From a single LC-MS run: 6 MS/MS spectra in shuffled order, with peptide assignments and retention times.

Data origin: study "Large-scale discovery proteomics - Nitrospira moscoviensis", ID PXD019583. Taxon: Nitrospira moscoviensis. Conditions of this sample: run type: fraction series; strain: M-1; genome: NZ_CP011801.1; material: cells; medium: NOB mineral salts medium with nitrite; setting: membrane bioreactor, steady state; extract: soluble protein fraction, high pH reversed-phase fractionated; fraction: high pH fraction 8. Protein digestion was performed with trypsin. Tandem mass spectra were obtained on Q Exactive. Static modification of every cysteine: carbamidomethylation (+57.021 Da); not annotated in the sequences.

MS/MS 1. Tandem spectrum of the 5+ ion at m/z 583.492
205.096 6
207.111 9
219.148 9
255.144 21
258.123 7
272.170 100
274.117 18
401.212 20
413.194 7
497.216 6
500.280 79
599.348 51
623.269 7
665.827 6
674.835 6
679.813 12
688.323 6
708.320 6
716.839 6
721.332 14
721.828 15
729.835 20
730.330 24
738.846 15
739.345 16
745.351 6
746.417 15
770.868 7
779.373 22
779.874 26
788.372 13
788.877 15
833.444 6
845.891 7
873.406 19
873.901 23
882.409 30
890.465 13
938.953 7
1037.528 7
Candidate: QFHTFSNDRELTVMGLFGSFVVEPR
ID confidence: 99%
Annotated peaks: 272.170 -> y2+ | 500.280 -> y4+ | 599.348 -> y5+ | 882.409 -> b15++ | 779.874 -> b13-NH3++ | 730.330 -> b6-H2O+ | 873.901 -> b15-NH3++ | 779.373 -> b13-H2O++ | 255.144 -> y2-NH3+ | 401.212 -> y3+ | 729.835 -> b12-H2O++ | 873.406 -> b15-H2O++ | 739.345 -> b12++ isotope | 738.846 -> b12++ | 788.877 -> b13++ isotope | 746.417 -> y6+ | 788.372 -> b13++ | 890.465 -> y8+ | 679.813 -> b11-NH3++ | 258.123 -> b2-H2O+ | 623.269 -> b10-NH3++ | 938.953 -> b16++ | 1037.528 -> y9+ | 413.194 -> b3+ | 833.444 -> y7+ | 688.323 -> b11++ | 205.096 -> internal-FG | 497.216 -> b4-NH3+
RT (min): 100.2

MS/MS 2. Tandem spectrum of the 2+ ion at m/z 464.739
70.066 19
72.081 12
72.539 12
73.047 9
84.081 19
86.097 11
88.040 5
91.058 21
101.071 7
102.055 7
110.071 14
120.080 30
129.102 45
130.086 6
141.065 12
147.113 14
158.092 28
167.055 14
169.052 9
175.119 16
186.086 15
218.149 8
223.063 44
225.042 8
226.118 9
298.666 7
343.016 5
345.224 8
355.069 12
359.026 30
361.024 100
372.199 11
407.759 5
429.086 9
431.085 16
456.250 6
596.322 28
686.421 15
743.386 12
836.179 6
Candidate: NAFGGHAVR
ID confidence: 99%
Annotated peaks: 120.080 -> immonium F | 158.092 -> a2+ | 596.322 -> y6+ | 175.119 -> y1+ | 186.086 -> b2+ | 110.071 -> immonium H | 743.386 -> y7+ | 72.081 -> immonium V | 372.199 -> y7++ | 345.224 -> y3+ | 298.666 -> y6++
RT (min): 10.6

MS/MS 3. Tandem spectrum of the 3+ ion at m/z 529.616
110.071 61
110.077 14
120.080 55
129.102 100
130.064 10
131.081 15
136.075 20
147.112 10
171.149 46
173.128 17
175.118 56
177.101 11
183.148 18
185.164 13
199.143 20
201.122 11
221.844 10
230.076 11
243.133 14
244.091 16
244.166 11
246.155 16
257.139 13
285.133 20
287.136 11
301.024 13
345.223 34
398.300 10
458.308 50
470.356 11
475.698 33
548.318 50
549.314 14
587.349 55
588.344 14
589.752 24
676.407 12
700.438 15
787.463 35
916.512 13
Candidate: VVSAQDAESLEIVAR
ID confidence: 99%
Annotated peaks: 175.118 -> y1+ | 587.349 -> y5+ | 458.308 -> y4+ | 171.149 -> a2+ | 787.463 -> y7+ | 345.223 -> y3+ | 199.143 -> b2+ | 246.155 -> y2+ | 700.438 -> y6+ | 916.512 -> y8+ | 287.136 -> internal-SAQ
RT (min): 60.4

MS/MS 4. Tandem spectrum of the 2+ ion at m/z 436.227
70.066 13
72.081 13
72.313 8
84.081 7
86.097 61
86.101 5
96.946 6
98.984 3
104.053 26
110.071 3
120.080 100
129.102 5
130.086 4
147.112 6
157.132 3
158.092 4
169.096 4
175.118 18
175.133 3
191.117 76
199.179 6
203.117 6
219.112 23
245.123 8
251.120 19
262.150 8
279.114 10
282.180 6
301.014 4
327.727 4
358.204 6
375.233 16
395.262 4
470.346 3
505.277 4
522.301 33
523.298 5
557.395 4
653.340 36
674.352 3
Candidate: AFMFLSR
ID confidence: 99%
Annotated peaks: 120.080 -> immonium F | 191.117 -> a2+ | 86.097 -> immonium L/I | 653.340 -> y5+ | 522.301 -> y4+ | 104.053 -> immonium M | 219.112 -> b2+ | 251.120 -> internal-FM-CO | 175.118 -> y1+ | 375.233 -> y3+ | 279.114 -> internal-FM | 245.123 -> y2-NH3+ | 262.150 -> y2+ | 358.204 -> y3-NH3+ | 158.092 -> y1-NH3+ | 505.277 -> y4-NH3+
RT (min): 60.5

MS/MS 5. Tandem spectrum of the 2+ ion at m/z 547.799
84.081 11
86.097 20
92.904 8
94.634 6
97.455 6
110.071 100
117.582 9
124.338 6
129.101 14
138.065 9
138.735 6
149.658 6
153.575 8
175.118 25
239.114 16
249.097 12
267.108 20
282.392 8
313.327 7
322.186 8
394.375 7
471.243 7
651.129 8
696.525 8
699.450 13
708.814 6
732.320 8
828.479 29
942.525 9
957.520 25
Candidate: HEEILVAQR
ID confidence: 99%
Annotated peaks: 110.071 -> immonium H | 828.479 -> y7+ | 957.520 -> y8+ | 175.118 -> y1+ | 267.108 -> b2+ | 86.097 -> immonium L/I | 239.114 -> a2+ | 699.450 -> y6+ | 249.097 -> b2-H2O+
RT (min): 20.3

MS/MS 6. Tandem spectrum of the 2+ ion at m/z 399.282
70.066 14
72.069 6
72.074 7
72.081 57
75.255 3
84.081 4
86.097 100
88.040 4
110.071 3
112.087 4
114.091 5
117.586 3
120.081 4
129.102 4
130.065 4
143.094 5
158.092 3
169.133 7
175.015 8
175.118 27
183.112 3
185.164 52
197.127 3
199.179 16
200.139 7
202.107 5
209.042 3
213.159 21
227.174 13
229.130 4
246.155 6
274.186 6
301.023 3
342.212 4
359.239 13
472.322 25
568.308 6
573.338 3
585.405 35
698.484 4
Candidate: VLLLIAR
ID confidence: 99%
Annotated peaks: 86.097 -> immonium L/I | 72.081 -> immonium V | 185.164 -> a2+ | 585.405 -> y5+ | 175.118 -> y1+ | 472.322 -> y4+ | 213.159 -> b2+ | 199.179 -> internal-LL-CO | 359.239 -> y3+ | 227.174 -> internal-LL | 246.155 -> y2+ | 112.087 -> immonium R-NH3 | 698.484 -> y6+ | 342.212 -> y3-NH3+ | 229.130 -> y2-NH3+ | 158.092 -> y1-NH3+
RT (min): 50.5